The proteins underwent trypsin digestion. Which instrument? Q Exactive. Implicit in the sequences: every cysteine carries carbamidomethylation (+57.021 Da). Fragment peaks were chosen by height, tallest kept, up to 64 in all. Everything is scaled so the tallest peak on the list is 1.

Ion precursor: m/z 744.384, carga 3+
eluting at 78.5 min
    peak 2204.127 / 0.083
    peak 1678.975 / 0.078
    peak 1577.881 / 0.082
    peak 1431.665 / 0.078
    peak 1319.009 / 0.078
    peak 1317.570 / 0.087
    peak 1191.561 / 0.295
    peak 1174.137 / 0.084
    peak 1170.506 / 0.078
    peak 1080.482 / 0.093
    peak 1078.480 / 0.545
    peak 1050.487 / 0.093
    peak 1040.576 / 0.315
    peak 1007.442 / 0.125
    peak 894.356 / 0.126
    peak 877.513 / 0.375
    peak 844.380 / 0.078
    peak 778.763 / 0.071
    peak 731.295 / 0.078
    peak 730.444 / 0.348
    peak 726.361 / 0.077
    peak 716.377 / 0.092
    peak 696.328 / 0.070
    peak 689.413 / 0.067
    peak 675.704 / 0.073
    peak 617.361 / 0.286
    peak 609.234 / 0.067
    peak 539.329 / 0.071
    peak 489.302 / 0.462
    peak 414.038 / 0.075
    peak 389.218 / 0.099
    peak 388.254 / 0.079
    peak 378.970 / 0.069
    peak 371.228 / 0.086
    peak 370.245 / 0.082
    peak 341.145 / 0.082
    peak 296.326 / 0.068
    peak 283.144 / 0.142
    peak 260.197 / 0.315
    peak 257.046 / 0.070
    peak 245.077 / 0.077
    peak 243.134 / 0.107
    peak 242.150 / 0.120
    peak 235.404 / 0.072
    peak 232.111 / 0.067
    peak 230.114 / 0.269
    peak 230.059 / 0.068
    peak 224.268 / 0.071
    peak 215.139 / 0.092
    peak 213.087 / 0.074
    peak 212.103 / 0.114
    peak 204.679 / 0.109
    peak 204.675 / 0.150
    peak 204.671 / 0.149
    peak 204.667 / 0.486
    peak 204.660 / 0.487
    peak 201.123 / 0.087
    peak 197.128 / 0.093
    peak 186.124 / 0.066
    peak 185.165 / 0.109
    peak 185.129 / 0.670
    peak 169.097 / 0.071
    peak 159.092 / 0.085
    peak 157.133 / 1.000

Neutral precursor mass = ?
Take the m/z, subtract 1.00728, multiply what remains by 3, and you get 2230.130 Da.

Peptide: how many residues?
18 residues long.

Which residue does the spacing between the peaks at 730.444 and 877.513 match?
The gap is 147.069, which matches phenylalanine (F), residue mass 147.068.

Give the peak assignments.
{"y2": 260.197, "y3": 388.254, "y4": 489.302, "y5": 617.361, "y6": 730.444, "y7": 877.513, "y8": 1040.576, "b2": 185.129, "b9": 1078.480, "b10": 1191.561, "y3-18": 370.245, "y3-17": 371.228, "a2": 157.133, "a9": 1050.487, "int QT-18": 212.103, "int EI-28": 215.139, "int QT": 230.114, "int LQ": 242.150, "int EI": 243.134, "int DE": 245.077, "int FLQ": 389.218}

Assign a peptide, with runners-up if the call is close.
- LAYSDQRDEIYFLQTQIK - 99%

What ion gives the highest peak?
At m/z 157.133 the ion is a2, which denotes the first 2 residues (LA), charge 1+, minus CO.

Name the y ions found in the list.
y2, y3, y4, y5, y6, y7 and y8.

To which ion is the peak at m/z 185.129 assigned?
The ion observed at m/z 185.129 is b2. It represents the first 2 residues (LA), charge 1+.

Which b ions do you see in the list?
b2, b9 and b10.